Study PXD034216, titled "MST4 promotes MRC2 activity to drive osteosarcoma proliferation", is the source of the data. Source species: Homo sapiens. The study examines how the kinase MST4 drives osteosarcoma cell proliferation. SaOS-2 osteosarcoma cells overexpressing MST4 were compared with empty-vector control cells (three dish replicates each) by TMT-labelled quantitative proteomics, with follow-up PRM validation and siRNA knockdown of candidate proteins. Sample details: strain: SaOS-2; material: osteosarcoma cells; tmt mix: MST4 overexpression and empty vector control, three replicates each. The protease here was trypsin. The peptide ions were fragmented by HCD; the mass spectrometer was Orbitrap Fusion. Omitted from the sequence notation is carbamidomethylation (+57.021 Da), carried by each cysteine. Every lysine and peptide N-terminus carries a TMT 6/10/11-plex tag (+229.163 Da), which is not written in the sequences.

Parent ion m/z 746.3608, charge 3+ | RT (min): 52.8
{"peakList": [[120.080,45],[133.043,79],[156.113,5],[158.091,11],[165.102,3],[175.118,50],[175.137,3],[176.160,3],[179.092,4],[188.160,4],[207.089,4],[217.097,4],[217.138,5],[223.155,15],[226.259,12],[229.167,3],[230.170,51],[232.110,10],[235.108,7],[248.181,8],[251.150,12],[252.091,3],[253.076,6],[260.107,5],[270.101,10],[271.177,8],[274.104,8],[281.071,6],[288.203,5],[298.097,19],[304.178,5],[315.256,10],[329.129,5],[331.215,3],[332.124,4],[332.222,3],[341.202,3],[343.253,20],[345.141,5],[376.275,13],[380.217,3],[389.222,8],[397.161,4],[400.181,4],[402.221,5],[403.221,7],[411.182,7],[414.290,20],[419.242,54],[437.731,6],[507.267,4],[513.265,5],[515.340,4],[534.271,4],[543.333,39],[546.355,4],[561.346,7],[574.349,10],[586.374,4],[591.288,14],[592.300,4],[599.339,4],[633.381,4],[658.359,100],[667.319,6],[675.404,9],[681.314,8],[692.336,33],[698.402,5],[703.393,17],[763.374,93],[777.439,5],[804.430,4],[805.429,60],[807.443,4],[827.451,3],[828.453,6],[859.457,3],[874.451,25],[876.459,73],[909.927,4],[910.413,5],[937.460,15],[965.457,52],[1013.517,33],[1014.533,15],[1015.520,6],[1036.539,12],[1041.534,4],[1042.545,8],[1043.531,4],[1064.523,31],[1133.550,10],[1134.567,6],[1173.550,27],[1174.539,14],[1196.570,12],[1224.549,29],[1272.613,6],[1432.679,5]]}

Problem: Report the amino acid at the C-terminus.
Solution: That is arginine (R).

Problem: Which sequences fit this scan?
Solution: LAEN[Deamidated]FCVCHLATGDMLR, near certain

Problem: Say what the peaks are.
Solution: imm F = 120.080, imm C(cam) = 133.043, y1-NH3 = 158.091, y1 = 175.118, int. HL-CO = 223.155, whole tag = 230.170, int. CV-CO = 232.110, int. HL = 251.150, int. CV = 260.107, int. CH-CO = 270.101, y2-NH3 = 271.177, int. TGD = 274.104, y2 = 288.203, int. CH = 298.097, a1 = 315.256, b1 = 343.253, int. ATGD = 345.141, int. VCH = 397.161, y3-NH3 = 402.221, int. CHL = 411.182, b2 = 414.290, y3 = 419.242, y9^2 = 507.267, a3 = 515.340, y4 = 534.271, b3 = 543.333, y5 = 591.288, b4 = 658.359, b9^2 = 681.314, y6 = 692.336, y7 = 763.374, b5 = 805.429, y8 = 876.459, b14^2 = 909.927, a6 = 937.460, b6 = 965.457, y9 = 1013.517, b7 = 1064.523, y10 = 1173.550, b8 = 1224.549, y11 = 1272.613

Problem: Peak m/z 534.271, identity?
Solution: The m/z 534.271 peak is y4, meaning the last 4 residues (DMLR), charge 1+.

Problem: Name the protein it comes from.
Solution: Adenylate kinase 2, mitochondrial (AK2, P54819), residues 35 to 51.

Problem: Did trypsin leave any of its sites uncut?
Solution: Zero.

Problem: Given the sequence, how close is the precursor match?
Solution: Theoretical m/z 746.3620; mass error -1.6 ppm.